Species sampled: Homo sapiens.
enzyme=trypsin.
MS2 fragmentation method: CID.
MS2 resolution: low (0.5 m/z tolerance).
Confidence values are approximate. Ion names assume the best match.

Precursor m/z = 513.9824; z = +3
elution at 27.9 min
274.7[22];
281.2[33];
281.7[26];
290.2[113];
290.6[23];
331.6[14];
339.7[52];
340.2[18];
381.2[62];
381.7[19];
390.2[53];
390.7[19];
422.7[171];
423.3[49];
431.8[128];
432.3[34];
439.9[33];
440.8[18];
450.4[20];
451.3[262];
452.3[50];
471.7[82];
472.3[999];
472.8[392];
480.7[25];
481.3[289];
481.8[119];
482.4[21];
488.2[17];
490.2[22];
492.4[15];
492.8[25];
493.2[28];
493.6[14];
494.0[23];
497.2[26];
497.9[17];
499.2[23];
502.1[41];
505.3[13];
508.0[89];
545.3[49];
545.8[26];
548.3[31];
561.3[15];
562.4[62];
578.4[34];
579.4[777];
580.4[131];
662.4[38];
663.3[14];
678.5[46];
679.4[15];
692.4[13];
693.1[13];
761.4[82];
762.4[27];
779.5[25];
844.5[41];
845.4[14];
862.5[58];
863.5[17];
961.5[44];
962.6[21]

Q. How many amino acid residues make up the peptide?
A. It has 8 residues.

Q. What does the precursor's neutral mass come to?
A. Evaluating 3 × (m/z − 1.00728) gives 1538.925 Da.

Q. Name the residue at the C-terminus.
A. K = lysine.

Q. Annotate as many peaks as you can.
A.
ion	m/z
y2++	290.2
y3++	339.7
y4++	390.2
b5-H2O++	422.7
b5++	431.8
y5++	439.9
y1	451.3
y1 isotope	452.3
b6-H2O++	472.3
b6++	481.3
precursor-H2O+++	508.0
y2-NH3	562.4
y2	579.4
y2 isotope	580.4
b3	662.4
b3 isotope	663.3
y3	678.5
y3 isotope	679.4
b4	761.4
y4	779.5
b5-H2O	844.5
b5	862.5
b5 isotope	863.5
b6	961.5
b6 isotope	962.6

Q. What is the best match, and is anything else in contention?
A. {"[+304.2071]-QTQVTVQK[+304.2071]": 0.99}

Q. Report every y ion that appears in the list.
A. y1, y2, y3, y4 and y5.

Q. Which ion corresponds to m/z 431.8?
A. m/z: 431.8 | Ion: b5++ | Description: the first 5 residues (QTQVT), charge 2+